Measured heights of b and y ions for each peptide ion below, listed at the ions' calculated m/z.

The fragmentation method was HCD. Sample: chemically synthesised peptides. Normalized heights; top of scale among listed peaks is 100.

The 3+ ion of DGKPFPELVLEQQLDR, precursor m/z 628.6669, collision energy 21
175.12	9	y1
266.15	3	y4(2+)
290.15	33	y2
301.15	7	b3
321.67	3	b6(2+)
330.18	9	y5(2+)
386.19	10	b7(2+)
394.70	13	y6(2+)
403.23	30	y3
442.73	71	b8(2+)
451.24	58	y7(2+)
492.26	84	b9(2+)
500.77	27	y8(2+)
531.29	33	y4
545.27	13	b5
548.81	39	b10(2+)
557.32	8	y9(2+)
613.33	28	b11(2+)
621.84	4	y10(2+)
642.32	10	b6
659.35	65	y5
670.36	6	y11(2+)
677.36	13	b12(2+)
741.39	21	b13(2+)
771.37	48	b7
788.39	100	y6
792.43	6	y13(2+)
797.93	15	b14(2+)
855.44	8	b15(2+)
884.45	93	b8
901.47	91	y7
983.52	87	b9
1000.54	21	y8
1096.60	17	b10
1113.63	3	y9
1225.65	6	b11
1353.70	2	b12

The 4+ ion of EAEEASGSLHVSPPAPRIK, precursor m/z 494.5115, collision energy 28
147.11	9	y1
201.09	21	b2
257.18	9	y4(2+)
330.13	10	b3
341.22	12	y6(2+)
367.89	2	y10(3+)
389.75	78	y7(2+)
433.27	8	y8(2+)
434.59	4	y12(3+)
453.60	34	y13(3+)
482.61	100	y14(3+)
482.80	3	y9(2+)
506.29	60	y15(3+)
513.35	72	y4
551.33	16	y10(2+)
584.39	17	y5
651.39	8	y12(2+)
679.90	46	y13(2+)
681.44	74	y6
723.41	57	y14(2+)
758.93	27	y15(2+)
778.49	30	y7
865.53	23	y8
964.59	4	y9

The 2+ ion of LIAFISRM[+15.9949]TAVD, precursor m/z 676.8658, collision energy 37
134.04	3	y1
227.18	100	b2
233.11	19	y2
298.21	45	b3
405.20	1	y4
445.28	8	b4
474.77	1	b8(2+)
525.29	1	b9(2+)
708.33	3	y6
795.37	18	y7
801.50	4	b7
908.45	13	y8
948.53	3	b8
1049.58	4	b9
1055.52	9	y9
1120.62	11	b10
1126.56	23	y10
1239.64	2	y11

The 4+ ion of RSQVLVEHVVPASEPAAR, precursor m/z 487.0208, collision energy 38
175.12	19	y1
207.63	25	y4(2+)
244.14	1	b2
246.16	8	y2
292.68	1	b5(2+)
317.19	26	y3
342.21	2	b6(2+)
372.20	4	b3
406.73	2	b7(2+)
414.25	80	y4
471.27	6	b4
475.26	100	b8(2+)
524.80	35	b9(2+)
525.29	22	y15(3+)
543.29	3	y5
574.33	12	b10(2+)
584.35	7	b5
630.32	6	y6
683.42	10	b6
701.36	1	y7
798.41	1	y8
812.46	49	b7
949.52	9	b8
1048.59	4	b9
1147.66	5	b10

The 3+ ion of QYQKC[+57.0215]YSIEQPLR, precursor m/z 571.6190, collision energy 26
175.12	22	y1
193.13	8	y3(2+)
257.16	4	y4(2+)
288.20	6	y2
292.13	6	b2
321.68	4	y5(2+)
378.22	9	y6(2+)
385.26	67	y3
436.19	4	b6(2+)
479.71	9	b7(2+)
503.27	4	y8(2+)
513.31	51	y4
536.25	6	b8(2+)
600.77	4	b9(2+)
642.36	100	y5
647.33	14	y10(2+)
711.36	11	y11(2+)
755.44	29	y6
792.90	19	y12(2+)
842.47	19	y7
958.41	8	b7

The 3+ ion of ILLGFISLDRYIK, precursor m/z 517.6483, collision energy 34
147.11	33	y1
227.18	63	b2
260.20	15	y2
447.76	8	y7(2+)
504.30	15	y8(2+)
577.83	21	y9(2+)
579.36	10	y4
606.34	60	y10(2+)
662.88	100	y11(2+)
694.39	15	y5
719.43	37	y12(2+)
807.47	16	y6
894.50	76	y7
1007.59	30	y8
1211.68	13	y10

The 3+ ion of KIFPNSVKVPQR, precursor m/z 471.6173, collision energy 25
175.12	4	y1
200.62	2	y3(2+)
242.19	5	b2
250.15	2	y4(2+)
314.20	7	y5(2+)
344.19	1	b6(2+)
363.73	2	y6(2+)
389.25	4	b3
400.23	28	y3
407.25	1	y7(2+)
464.27	3	y8(2+)
499.30	17	y4
507.31	10	b9(2+)
512.80	43	y9(2+)
586.33	100	y10(2+)
627.39	19	y5
642.87	57	y11(2+)
687.38	6	b6
726.46	2	y6
786.45	8	b7
813.49	1	y7
914.55	2	b8
1024.59	3	y9